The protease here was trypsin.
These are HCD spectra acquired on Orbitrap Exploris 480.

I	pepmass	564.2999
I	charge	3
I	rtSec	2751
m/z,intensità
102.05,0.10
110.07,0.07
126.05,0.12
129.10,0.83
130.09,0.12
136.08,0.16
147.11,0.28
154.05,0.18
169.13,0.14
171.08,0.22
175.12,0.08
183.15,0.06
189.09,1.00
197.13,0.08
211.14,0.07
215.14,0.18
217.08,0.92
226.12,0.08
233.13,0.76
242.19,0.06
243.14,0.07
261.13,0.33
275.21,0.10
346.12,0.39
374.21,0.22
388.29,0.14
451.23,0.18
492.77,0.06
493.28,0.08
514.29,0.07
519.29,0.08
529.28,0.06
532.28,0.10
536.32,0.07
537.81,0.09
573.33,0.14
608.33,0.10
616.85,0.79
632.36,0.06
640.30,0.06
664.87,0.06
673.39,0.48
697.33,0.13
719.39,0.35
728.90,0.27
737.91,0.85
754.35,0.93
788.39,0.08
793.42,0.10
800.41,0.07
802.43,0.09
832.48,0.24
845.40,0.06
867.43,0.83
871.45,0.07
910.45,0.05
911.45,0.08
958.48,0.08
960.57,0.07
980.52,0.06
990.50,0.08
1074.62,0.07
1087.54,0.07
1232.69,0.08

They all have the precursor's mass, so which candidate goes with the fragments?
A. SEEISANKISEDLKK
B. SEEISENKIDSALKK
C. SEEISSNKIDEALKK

Option: A; peptide: SEEISANKISEDLKK. Tally of matched b and y ions: 17 for A, 11 for B and 11 for C.

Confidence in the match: secure, 99%
Explained peaks:
ion	m/z
imm E	102.05
y1-H2O	129.10
y1-NH3	130.09
y1	147.11
a2	189.09
b2	217.08
internal-KI	242.19
y2	275.21
b3	346.12
y3	388.29
y9++	537.81
y10++	573.33
y11-NH3++	608.33
y11++	616.85
y5	632.36
y12-NH3++	664.87
y12++	673.39
y6	719.39
y13-H2O++	728.90
y13++	737.91
y14-H2O++	793.42
y14++	802.43
y7	832.48
y8	960.57
y9	1074.62
y11	1232.69
Looks chimeric with: M[Oxidation]IIGGGSAYSR [z=2] - y1 175.12, b2 261.13, b3 374.21, y6 640.30, y7 697.33, y8 754.35, y9 867.43, y10 980.52